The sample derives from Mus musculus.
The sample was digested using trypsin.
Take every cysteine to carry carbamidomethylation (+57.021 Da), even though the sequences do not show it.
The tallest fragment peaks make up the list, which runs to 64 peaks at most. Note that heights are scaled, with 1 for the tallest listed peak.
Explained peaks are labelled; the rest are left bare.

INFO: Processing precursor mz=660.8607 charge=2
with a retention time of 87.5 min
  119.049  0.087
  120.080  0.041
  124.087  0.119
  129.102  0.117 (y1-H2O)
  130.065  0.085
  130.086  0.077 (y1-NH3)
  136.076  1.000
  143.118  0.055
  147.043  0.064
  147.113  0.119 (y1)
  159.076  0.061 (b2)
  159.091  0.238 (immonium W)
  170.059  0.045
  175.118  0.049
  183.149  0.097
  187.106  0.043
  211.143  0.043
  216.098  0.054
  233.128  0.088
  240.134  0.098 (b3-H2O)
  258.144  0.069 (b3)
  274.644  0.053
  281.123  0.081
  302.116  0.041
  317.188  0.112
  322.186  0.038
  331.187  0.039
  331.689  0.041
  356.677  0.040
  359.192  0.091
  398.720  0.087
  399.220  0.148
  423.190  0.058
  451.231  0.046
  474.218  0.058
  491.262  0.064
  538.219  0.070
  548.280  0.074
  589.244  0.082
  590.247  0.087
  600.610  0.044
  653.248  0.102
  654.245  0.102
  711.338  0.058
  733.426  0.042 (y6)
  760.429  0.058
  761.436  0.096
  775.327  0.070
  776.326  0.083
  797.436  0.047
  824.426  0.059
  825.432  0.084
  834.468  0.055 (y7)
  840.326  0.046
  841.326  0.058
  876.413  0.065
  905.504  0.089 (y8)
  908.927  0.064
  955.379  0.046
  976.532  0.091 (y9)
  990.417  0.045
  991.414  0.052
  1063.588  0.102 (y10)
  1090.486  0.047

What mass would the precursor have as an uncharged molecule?
It comes to 1319.707 Da, via (m/z − 1.00728) × 2.

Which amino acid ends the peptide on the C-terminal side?
Lysine, K.

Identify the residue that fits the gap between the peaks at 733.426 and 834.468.
The difference is 101.042, which corresponds to threonine (T), residue mass 101.048.

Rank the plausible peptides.
ASVSAATSTWLVK (high)

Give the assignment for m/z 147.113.
Peak at m/z 147.113, assigned y1: the last residue (K), charge 1+.

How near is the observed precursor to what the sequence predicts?
With a calculated m/z of 660.8615, the error comes to -1.3 ppm.

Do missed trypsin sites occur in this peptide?
Zero missed sites.